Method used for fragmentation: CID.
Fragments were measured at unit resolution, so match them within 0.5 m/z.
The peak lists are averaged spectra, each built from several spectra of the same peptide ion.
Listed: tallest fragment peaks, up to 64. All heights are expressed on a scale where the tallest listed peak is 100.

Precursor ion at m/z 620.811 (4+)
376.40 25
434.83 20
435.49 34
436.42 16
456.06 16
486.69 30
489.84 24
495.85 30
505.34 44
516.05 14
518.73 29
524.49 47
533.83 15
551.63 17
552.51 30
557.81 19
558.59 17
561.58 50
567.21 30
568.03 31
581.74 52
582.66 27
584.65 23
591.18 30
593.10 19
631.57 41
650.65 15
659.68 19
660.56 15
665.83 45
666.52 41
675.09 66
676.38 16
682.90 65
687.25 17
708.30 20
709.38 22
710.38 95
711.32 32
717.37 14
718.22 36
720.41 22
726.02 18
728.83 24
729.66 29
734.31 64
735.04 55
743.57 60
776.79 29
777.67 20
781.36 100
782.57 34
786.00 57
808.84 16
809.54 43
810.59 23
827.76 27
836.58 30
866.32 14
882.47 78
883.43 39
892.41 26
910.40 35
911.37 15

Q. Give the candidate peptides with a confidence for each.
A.
  [TMT6plex]-GFFEVTHDVSHLTC[Carbamidomethyl]ADFLR (confidence 99%)

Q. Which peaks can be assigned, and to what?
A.
* 435.49 = y3
* 524.49 = b7++ or y13+++
* 567.21 = y9++
* 631.57 = b9++
* 675.09 = b10++
* 710.38 = b4
* 711.32 = b4 13C
* 717.37 = y12++
* 743.57 = b11++
* 781.36 = y6
* 786.00 = y13++
* 809.54 = b5
* 810.59 = b5 13C
* 836.58 = y14++
* 882.47 = y7
* 883.43 = y7 13C
* 910.40 = b6
* 911.37 = b6 13C